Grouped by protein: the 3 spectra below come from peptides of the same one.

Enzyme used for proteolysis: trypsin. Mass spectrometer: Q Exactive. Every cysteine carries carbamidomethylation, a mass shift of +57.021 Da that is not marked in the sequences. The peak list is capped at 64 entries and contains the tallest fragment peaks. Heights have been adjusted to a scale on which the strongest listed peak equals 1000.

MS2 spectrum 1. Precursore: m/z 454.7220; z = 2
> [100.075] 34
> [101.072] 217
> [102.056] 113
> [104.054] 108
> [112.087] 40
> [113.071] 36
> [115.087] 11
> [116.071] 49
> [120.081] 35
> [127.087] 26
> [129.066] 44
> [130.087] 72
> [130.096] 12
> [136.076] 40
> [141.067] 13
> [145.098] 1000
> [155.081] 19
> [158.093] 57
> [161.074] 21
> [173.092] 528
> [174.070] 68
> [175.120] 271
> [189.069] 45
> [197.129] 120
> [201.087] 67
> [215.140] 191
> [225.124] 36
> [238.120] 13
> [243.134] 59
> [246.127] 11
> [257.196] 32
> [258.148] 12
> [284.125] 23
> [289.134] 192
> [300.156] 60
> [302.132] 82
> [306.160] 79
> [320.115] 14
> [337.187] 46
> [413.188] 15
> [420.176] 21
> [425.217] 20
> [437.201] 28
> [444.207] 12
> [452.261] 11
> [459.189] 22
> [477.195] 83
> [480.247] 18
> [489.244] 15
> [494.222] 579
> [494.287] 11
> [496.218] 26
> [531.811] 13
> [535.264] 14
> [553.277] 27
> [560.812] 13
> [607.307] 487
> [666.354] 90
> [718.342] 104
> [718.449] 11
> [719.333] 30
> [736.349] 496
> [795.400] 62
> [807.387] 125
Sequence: TAEIGMMR (0.99)
Annotated peaks: immonium E (102.056), immonium M (104.054), immonium R-NH3 (112.087), a2 (145.098), b2-H2O (155.081), y1-NH3 (158.093), internal-GM-CO (161.074), b2 (173.092), y1 (175.120), internal-GM (189.069), internal-AE (201.087), internal-EI-CO (215.140), internal-EI-H2O (225.124), internal-EI (243.134), b3-H2O (284.125), y2-NH3 (289.134), internal-EIG (300.156), b3 (302.132), y2 (306.160), y3-NH3 (420.176), y3 (437.201), y4-NH3 (477.195), y4 (494.222), y5 (607.307), y6-H2O (718.342), y6 (736.349), y7 (807.387)

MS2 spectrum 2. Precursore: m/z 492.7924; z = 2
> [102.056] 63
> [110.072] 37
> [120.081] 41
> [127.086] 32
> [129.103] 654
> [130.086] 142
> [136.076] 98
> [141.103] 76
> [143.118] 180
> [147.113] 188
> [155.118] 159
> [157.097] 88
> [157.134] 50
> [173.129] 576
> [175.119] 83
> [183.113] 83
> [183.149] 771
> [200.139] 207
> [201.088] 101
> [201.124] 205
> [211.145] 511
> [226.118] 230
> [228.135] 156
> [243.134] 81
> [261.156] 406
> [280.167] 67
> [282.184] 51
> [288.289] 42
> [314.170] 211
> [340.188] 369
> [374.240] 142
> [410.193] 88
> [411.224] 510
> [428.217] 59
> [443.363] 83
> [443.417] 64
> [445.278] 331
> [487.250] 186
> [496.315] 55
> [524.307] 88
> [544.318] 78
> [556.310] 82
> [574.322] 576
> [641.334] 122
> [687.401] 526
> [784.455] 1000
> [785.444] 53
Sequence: ISPLEALNK (0.99)
Annotated peaks: immonium E (102.056), y1-H2O (129.103), y1-NH3 (130.086), y1 (147.113), a2 (173.129), b2-H2O (183.113), internal-PL-CO (183.149), internal-LN-CO (200.139), internal-EA (201.088), b2 (201.124), internal-PL (211.145), internal-LN (228.135), internal-LE (243.134), y2 (261.156), b3-H2O (280.167), internal-LEA (314.170), internal-PLE (340.188), y3 (374.240), internal-PLEA (411.224), internal-EALN (428.217), y4 (445.278), internal-PLEAL (524.307), y5-H2O (556.310), y5 (574.322), y6 (687.401), y7 (784.455)

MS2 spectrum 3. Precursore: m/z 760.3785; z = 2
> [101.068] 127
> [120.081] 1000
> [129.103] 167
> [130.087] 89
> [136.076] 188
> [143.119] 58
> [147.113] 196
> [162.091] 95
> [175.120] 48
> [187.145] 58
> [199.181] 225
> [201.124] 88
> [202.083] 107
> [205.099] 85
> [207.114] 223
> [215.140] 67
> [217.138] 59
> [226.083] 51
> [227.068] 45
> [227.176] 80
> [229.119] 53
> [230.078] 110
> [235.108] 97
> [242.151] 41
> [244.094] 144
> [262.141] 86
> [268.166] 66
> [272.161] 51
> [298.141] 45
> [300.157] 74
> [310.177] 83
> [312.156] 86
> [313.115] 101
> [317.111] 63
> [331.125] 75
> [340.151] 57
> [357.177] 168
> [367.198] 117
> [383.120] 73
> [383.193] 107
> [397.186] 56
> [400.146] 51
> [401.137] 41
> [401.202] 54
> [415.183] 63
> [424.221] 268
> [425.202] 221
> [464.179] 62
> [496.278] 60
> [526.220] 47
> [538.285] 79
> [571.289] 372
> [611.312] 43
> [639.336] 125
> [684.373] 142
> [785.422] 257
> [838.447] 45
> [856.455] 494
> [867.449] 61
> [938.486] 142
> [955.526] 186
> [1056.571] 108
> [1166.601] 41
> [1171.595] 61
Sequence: FSNDTVATLFGGYK (0.99)
Annotated peaks: immonium F (120.081), y1-H2O (129.103), y1-NH3 (130.087), immonium Y (136.076), y1 (147.113), internal-TL-CO (187.145), internal-TV (201.124), internal-SN (202.083), internal-FG (205.099), a2 (207.114), internal-TL (215.140), internal-ND (230.078), b2 (235.108), internal-TVA (272.161), y2 (310.177), internal-NDT-H2O (313.115), internal-SND (317.111), internal-NDT (331.125), y3 (367.198), y4 (424.221), b4 (464.179), y5 (571.289), y6 (684.373), y7 (785.422), y8-H2O (838.447), y8 (856.455), y9 (955.526), y10 (1056.571), y11 (1171.595)
Apparently also in the isolation window: ILQDIADITIYDK (2+), giving b2 (227.176), y2 (262.141), y3 (425.202), y4 (538.285), y5 (639.336), y7 (867.449), y8 (938.486), y10 (1166.601)

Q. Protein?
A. ABC3 transporter permease C-terminal domain-containing protein (HMPREF9195_02080, A0AA87NKJ6, Treponema medium).

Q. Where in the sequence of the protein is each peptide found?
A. TAEIGMMR (401-408), FSNDTVATLFGGYK (454-467), ISPLEALNK (502-510).

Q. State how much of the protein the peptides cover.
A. 31 out of 510 residues (6%).